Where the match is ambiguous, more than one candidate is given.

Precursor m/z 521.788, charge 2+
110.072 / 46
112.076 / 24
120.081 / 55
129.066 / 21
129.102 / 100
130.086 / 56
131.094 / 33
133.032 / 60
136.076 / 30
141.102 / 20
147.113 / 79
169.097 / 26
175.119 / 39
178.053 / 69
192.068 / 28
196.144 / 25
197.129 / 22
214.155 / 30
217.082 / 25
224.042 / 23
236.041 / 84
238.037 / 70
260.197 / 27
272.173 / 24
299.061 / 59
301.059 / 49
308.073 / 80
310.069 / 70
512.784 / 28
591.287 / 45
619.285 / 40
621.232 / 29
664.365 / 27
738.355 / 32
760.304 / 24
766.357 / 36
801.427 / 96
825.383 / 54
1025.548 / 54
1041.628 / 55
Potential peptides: {"QIHEQFIK": 0.99}
Mods: none | Elemental formula: C48H75N13O13 | Intensity explained: 35% | Bond coverage: 4 of 7 | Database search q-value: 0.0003 | Source protein: Synaptonemal complex protein 3 (Sycp3, P70281)
Assigned peaks: [(110.072, "immonium H"), (120.081, "immonium F"), (129.102, "y1-18"), (130.086, "y1-17"), (147.113, "y1"), (214.155, "a2"), (260.197, "y2"), (512.784, "p-18^2"), (619.285, "b5-17"), (664.365, "y5"), (766.357, "b6-17"), (801.427, "y6")]

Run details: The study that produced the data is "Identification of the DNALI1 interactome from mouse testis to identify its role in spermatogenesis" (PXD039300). Taxonomy: Mus musculus. Recorded for this sample: material: testis; genotype: wild type; treatment: anti-DNALI1 immunoprecipitation; extract: anti-DNALI1 immunoprecipitate; method: Orbitrap Fusion HCD DDA. Enzyme used for proteolysis: trypsin. The peak lists were processed by MaxQuant, which moves fragments of known charge to their 1+ m/z.